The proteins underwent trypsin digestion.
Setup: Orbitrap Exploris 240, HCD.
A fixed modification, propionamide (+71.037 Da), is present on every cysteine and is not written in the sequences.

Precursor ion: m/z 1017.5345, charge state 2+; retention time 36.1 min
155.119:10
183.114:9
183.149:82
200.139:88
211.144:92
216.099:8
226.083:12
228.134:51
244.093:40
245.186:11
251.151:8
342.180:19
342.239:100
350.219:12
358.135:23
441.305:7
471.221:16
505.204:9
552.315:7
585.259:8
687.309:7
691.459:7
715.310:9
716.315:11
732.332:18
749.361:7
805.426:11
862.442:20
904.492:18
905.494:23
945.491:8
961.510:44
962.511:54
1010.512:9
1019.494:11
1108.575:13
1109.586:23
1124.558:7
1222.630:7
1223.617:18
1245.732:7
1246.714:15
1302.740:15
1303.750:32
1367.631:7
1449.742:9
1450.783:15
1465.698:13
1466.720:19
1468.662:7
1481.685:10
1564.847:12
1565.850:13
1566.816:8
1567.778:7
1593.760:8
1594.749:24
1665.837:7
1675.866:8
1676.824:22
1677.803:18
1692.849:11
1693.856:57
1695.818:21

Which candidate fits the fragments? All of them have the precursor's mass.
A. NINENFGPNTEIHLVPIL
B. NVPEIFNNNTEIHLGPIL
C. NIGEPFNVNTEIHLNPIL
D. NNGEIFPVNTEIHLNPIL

A, sequence NINENFGPNTEIHLVPIL.

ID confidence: confident
What each peak is: 342.24 y3+, 200.14 a2+, 228.13 b2+, 358.14 NEN internal, 342.18 b3+, 732.33 b6+, 471.22 b4+, 1302.74 y12+, 350.22 HLV internal, 245.19 y2+, 1692.85 b15+, 715.31 b6-NH3+, 505.20 NENF internal, 585.26 b5+, 1675.87 y15-NH3+, 1593.76 b14+, 441.31 y4+, 691.46 y6+, 1245.73 y11+